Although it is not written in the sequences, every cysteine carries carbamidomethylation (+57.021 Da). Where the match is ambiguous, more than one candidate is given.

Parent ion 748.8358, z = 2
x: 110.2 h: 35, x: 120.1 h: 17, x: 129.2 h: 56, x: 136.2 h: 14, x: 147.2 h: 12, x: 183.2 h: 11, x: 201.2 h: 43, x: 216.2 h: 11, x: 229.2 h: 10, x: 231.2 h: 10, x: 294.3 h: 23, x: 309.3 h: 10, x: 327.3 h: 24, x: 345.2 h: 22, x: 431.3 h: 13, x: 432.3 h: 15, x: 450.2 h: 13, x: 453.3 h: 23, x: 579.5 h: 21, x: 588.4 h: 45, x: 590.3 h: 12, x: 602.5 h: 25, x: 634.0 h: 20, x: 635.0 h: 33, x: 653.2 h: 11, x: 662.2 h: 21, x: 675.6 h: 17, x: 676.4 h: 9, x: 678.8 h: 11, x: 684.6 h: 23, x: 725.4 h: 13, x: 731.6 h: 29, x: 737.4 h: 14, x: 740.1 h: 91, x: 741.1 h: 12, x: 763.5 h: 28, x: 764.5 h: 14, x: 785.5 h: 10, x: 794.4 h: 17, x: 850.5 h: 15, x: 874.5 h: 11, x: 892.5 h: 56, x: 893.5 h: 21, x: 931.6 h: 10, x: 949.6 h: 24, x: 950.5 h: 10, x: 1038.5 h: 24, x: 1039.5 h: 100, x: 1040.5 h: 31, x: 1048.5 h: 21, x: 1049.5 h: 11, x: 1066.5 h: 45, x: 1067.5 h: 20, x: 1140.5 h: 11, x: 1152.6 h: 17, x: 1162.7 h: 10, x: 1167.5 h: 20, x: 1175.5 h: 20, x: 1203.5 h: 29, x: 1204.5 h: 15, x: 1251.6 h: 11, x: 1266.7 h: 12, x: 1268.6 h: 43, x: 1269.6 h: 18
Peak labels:
* 740.1 = prec-H2O 2+
* 892.5 = y7-NH3
* 129.2 = y1-H2O
* 1066.5 = b9
* 588.4 = b5
* 201.2 = a2
* 1268.6 = y10
* 110.2 = imm. H
* 635.0 = y10 2+
* 1203.5 = b10
* 1038.5 = y8
* 294.3 = y2
* 684.6 = y11 2+
* 893.5 = y7-NH3 isotope
* 1048.5 = b9-H2O
* 1175.5 = a10
* 1067.5 = b9 isotope
* 1167.5 = y9
* 1269.6 = y10 isotope
* 120.1 = imm. F
* 1204.5 = b10 isotope
* 725.4 = b6
* 431.3 = y3
* 147.2 = y1
* 1049.5 = b9-H2O isotope
* 1251.6 = y10-NH3
* 229.2 = b2
Putative peptide: EVTEEDLNNHFK with a sodium ion in place of a proton (+21.982 Da); the site is not settled 0.90
Organism: Homo sapiens; Observed mass: 1495.657 Da

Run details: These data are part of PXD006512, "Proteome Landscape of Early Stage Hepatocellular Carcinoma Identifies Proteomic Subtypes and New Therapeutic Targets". Sample origin: Homo sapiens. Protease: trypsin. Measured on Orbitrap Fusion (HCD). Low-resolution MS/MS; allow 0.5 m/z on fragment masses.